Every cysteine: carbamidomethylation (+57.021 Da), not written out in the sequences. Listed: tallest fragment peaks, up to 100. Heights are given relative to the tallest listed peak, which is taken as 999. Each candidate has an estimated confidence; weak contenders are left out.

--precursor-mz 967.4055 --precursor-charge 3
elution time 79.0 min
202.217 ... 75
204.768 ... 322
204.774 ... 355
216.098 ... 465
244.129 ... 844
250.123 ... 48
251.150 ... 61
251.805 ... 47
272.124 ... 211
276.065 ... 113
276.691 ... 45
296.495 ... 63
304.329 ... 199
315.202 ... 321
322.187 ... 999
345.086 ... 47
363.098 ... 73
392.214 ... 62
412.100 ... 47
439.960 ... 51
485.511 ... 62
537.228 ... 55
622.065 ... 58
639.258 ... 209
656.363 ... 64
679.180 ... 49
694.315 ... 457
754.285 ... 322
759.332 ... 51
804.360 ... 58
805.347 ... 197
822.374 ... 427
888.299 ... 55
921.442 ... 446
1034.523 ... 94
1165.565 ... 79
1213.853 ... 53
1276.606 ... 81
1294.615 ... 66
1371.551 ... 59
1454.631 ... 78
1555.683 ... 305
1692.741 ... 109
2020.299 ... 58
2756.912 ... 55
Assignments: y2 322.187, y6 694.315, y7 822.374, y8 921.442, y9 1034.523, y10 1165.565, y11 1294.615, y12 1454.631, y13 1555.683, y14 1692.741, b3 244.129, y7-18 804.360, y7-17 805.347, y11-18 1276.606, internal IH 251.150, internal GVD 272.124, internal DC 276.065, internal DCS-18 345.086, internal DCS 363.098
Candidates, best first:
* SVGVDCDCSDIHTCEMLVQGAEDFR	0.90
Modifications: only the fixed ones; Chemical formula: C116H182N34O45S4; Mass error: +2.3 ppm; Matched intensity: 59%; Cleavages seen: 11 of 24

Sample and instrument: The proteins underwent trypsin digestion. Measurements were performed with Q Exactive as the instrument.